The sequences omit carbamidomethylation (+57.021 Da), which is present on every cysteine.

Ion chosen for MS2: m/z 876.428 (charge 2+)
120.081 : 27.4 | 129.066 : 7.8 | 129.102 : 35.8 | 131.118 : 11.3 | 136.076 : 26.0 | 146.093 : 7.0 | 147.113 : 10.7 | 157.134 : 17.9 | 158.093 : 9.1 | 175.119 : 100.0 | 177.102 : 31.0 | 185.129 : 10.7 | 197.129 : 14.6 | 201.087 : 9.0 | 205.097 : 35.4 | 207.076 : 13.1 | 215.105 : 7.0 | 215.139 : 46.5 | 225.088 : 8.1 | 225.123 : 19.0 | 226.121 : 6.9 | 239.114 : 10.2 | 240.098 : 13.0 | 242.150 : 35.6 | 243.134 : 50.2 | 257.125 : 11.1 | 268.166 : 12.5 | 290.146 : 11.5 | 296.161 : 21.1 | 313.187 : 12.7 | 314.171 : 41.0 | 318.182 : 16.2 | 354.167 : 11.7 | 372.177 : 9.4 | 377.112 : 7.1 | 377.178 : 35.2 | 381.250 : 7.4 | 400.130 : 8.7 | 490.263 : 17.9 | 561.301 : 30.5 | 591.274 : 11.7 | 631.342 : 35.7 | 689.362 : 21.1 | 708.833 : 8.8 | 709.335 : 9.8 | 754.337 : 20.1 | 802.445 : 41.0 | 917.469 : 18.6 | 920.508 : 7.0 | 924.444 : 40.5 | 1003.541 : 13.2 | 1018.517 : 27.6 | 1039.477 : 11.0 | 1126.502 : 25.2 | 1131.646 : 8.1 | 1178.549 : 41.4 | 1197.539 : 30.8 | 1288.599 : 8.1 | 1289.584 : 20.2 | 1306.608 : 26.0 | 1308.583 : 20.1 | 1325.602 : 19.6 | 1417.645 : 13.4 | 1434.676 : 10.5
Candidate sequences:
1. GFIQQCTDLQALSDR (0.99)
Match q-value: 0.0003; From protein: Tyrosine--tRNA ligase (tyrS, Q73PD8); Position in protein: 12-26; Observed mass: 1750.841 Da; Stretches of unproven order: G1-F2
Marked peaks: 175.12 y1, 290.15 y2, 377.18 y3, 490.26 y4, 561.30 y5, 689.36 y6, 802.45 y7, 917.47 y8, 1018.52 y9, 1178.55 y10, 1306.61 y11, 1434.68 y12, 205.10 b2, 318.18 b3, 158.09 y1-NH3, 1288.60 y11-H2O, 1289.58 y11-NH3, 1417.65 y12-NH3, 708.83 y12-H2O 2+, 177.10 a2, 157.13 int(AL-CO), 185.13 int(AL), 242.15 int(IQ), 257.13 int(QQ), 313.19 int(LQA), 377.11 int(CTD), 120.08 Imm-F, 709.34 y12-H2O 2+ 13C

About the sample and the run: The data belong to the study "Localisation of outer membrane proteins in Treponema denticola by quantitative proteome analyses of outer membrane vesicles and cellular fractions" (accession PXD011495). Source species: Treponema denticola ATCC 35405. Recorded for this sample: strain: ATCC 35405. Digestion enzyme: trypsin. Mass spectrometer Q Exactive, fragmentation HCD.